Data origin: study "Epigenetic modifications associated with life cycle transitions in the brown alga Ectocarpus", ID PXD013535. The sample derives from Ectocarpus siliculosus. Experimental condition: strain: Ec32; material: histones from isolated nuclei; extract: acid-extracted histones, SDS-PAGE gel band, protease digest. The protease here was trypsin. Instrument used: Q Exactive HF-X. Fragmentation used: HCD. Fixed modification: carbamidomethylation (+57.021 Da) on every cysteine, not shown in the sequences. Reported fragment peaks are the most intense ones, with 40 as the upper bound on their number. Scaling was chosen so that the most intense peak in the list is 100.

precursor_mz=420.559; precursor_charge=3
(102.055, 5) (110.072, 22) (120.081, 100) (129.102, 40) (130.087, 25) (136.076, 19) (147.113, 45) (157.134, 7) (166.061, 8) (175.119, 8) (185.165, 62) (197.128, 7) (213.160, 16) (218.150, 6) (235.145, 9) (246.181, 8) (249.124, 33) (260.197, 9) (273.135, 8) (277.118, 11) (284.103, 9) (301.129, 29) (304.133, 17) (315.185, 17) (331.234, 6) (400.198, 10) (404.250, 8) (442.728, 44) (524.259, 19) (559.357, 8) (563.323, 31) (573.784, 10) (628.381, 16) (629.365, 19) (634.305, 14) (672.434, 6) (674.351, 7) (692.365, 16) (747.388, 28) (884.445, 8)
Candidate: LVYHIDDSAVK (confidence 99%)
PTMs: none
Share of listed intensity explained: 53%
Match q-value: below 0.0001
Source protein: B1142C05.17 (Esi_0003_0058, D7FVV9)
Protein positions: 96-106
Taxon: Ectocarpus siliculosus
Order not shown by the fragments: L1-V2, S8-A9
Explained peaks: a2 185.17; y1 147.11; y8²⁺ 442.73; y1-H2O 129.10; int YH 301.13; y7 747.39; y1-NH3 130.09; Imm-H 110.07; y9²⁺ 524.26; Imm-Y 136.08; b2 213.16; y6 634.31; int VYH 400.20; y2 246.18; y4 404.25; int YH-CO 273.14; y8 884.45